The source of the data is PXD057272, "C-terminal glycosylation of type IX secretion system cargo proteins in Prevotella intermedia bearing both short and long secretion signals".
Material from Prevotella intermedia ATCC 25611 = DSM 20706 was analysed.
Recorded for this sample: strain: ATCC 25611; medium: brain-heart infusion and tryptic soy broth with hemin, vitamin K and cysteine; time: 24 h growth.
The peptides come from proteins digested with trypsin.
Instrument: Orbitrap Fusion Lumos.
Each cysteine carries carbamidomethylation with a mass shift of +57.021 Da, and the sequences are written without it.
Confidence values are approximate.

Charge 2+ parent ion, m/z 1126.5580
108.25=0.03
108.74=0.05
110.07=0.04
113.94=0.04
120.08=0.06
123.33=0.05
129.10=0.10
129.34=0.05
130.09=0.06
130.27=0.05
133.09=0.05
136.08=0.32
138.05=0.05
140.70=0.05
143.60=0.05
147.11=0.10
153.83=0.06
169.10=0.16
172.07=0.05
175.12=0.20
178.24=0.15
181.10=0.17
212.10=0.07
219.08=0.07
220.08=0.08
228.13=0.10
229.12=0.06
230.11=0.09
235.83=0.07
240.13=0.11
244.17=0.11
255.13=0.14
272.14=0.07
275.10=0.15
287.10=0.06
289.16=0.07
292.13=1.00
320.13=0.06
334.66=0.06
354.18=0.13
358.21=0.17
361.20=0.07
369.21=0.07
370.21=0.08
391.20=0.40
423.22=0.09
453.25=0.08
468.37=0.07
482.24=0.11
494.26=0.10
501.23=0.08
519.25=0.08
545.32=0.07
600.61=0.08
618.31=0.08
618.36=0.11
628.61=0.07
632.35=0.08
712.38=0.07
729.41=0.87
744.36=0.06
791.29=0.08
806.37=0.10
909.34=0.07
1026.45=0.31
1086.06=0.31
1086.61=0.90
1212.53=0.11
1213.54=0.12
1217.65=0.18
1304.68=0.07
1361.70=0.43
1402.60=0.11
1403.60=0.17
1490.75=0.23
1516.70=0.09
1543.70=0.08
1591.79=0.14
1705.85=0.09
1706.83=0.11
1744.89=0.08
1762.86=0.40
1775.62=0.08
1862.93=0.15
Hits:
1. YQVVGNTEGSMPFLPSLAWR (very strong, 99%)
Precursor mass error: -3.6 ppm; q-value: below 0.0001; Neutral mass: 2251.101 Da; Residues the ladder does not order: Y1-Q2, P12-L14, L17-A18
Peak labels: imm(F) 120.08; imm(Y) 136.08; GN internal 172.07; y1 175.12; SM internal 219.08; QV internal 228.13; b2-NH3 275.10; b2 292.13; y2 361.20; PSLA internal 369.21; VVGN internal 370.21; b3 391.20; y4 545.32; y5 632.35; y6-NH3 712.38; y6 729.41; y9 1086.61; y10 1217.65; y11 1304.68; y12 1361.70; y13 1490.75; y14 1591.79; y15 1705.85; y16 1762.86